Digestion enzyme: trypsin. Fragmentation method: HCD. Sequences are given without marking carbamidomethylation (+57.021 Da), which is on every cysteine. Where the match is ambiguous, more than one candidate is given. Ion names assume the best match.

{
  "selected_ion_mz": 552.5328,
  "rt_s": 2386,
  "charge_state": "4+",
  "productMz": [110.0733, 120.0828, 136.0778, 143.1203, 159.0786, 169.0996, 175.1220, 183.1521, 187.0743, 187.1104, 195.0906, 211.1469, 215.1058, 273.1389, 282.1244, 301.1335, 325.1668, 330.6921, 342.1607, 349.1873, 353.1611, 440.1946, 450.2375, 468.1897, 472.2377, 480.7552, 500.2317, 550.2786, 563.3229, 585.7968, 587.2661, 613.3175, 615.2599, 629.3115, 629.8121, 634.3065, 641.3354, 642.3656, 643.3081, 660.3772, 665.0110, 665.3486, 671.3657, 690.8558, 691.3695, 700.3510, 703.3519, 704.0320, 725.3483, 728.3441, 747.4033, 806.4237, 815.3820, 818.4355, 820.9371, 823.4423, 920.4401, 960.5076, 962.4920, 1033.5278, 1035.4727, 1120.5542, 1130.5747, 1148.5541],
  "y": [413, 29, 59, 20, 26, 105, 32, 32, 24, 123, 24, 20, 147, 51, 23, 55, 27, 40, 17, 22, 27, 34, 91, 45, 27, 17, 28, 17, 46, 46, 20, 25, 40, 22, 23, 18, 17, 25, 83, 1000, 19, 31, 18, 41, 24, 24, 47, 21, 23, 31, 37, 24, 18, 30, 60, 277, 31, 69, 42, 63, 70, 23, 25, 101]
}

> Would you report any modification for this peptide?
Modifications to report: none.

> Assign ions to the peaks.
175.1220 (y1) | 349.1873 (y3) | 450.2375 (y4) | 563.3229 (y5) | 660.3772 (y6) | 330.6921 (y6 2+) | 823.4423 (y7) | 960.5076 (y8) | 480.7552 (y8 2+) | 690.8558 (y12 2+) | 747.4033 (y13 2+) | 820.9371 (y14 2+) | 641.3354 (y17 3+) | 665.0110 (y18 3+) | 703.3519 (y19 3+) | 215.1058 (b2) | 642.3656 (y6-H2O) | 806.4237 (y7-NH3) | 472.2377 (y8-NH3 2+) | 187.1104 (a2) | 159.0786 (int. AS) | 183.1521 (int. PI-CO) | 187.0743 (int. DA) | 195.0906 (int. GH) | 211.1469 (int. PI) | 273.1389 (int. HY-CO) | 282.1244 (int. SGH) | 301.1335 (int. HY) | 342.1607 (int. GHF) | 353.1611 (int. ASGH) | 110.0733 (imm(H)) | 120.0828 (imm(F)) | 136.0778 (imm(Y)) | 665.3486 (y18 3+ 13C)

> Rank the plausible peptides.
VDASGHFLSYGLHYPITSSR
Confidence in the match: 99%
Next best: none close